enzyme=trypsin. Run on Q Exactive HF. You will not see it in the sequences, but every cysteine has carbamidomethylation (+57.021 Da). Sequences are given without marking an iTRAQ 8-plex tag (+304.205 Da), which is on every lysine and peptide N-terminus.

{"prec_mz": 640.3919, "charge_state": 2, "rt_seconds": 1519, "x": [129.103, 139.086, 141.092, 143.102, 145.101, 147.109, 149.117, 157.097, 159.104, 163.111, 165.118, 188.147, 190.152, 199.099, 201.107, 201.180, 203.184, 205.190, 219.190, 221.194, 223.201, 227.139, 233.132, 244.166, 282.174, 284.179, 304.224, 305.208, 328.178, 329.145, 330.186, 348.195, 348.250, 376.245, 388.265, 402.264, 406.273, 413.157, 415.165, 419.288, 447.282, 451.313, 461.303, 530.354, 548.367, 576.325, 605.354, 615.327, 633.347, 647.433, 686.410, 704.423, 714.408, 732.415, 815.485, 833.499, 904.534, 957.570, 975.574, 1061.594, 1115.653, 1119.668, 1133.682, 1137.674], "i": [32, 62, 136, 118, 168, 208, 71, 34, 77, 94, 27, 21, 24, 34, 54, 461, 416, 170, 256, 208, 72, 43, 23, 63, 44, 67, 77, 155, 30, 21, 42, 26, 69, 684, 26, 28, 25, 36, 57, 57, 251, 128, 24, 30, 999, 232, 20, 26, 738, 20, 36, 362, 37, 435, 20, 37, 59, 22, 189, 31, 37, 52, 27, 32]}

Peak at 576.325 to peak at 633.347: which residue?
The gap is 57.022, which matches glycine (G), residue mass 57.021.

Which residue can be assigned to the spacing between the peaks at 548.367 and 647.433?
For a gap of 99.066, the match is valine (V), with residue mass 99.068.

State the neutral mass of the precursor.
It comes to 1278.769 Da, via (m/z − 1.00728) × 2.

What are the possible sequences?
AAEGVPK, very strong

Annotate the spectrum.
451.313 y1; 548.367 y2; 647.433 y3; 833.499 y5; 904.534 y6; 376.245 b1; 447.282 b2; 576.325 b3; 633.347 b4; 732.415 b5; 530.354 y2-H2O; 815.485 y5-H2O; 714.408 b5-H2O; 348.250 a1; 419.288 a2; 605.354 a4; 704.423 a5; 129.103 internal-GV-CO; 157.097 internal-GV; 305.208 whole tag

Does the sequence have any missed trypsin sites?
No missed cleavages.

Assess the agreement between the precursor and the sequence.
Expected m/z 640.3951; deviation -5.0 ppm.

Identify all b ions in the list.
b1, b2, b3, b4 and b5.

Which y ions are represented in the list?
y1, y2, y3, y5 and y6.